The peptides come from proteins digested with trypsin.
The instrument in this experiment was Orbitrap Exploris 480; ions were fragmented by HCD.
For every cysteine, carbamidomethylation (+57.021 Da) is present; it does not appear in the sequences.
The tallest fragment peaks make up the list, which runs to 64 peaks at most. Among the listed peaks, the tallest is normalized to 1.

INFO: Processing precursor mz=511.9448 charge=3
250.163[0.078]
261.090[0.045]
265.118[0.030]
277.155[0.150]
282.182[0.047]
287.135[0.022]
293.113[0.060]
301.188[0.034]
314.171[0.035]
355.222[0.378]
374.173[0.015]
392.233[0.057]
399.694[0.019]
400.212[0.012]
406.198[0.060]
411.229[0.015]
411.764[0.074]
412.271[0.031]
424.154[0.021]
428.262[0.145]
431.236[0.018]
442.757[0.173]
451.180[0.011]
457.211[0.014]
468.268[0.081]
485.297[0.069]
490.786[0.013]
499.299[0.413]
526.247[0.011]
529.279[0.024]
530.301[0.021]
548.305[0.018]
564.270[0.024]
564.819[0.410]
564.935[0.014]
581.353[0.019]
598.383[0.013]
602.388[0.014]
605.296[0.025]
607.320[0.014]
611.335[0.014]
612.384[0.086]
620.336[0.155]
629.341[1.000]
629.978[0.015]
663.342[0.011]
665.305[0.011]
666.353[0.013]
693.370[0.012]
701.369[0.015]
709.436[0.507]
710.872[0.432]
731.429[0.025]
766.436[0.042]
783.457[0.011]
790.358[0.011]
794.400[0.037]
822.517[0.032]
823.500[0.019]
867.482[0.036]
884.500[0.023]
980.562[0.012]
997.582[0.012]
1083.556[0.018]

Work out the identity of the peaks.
{"485.297": "y(4)", "598.383": "y(5) +I", "783.457": "y(7) +GQ", "392.233": "y(7)(2+)", "884.500": "y(8) +T", "442.757": "y(8)(2+)", "997.582": "y(9) +L", "499.299": "y(9)(2+)", "564.819": "y(10)(2+) +M", "629.341": "y(11)(2+) +E", "710.872": "y(12)(2+) +Y", "277.155": "b(2) +LY", "406.198": "b(3) +E", "468.268": "y(4)-NH3", "581.353": "y(5)-NH3", "766.436": "y(7)-NH3", "867.482": "y(8)-NH3", "980.562": "y(9)-NH3", "490.786": "y(9)-NH3(2+)", "620.336": "y(11)-H2O(2+)", "261.090": "internal EM", "265.118": "internal YE-CO", "287.135": "internal TGQ", "293.113": "internal YE", "374.173": "internal EML", "424.154": "internal YEM"}

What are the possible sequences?
LYEMLTGQIPGRR
Confidence: secure

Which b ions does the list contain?
b2 and b3.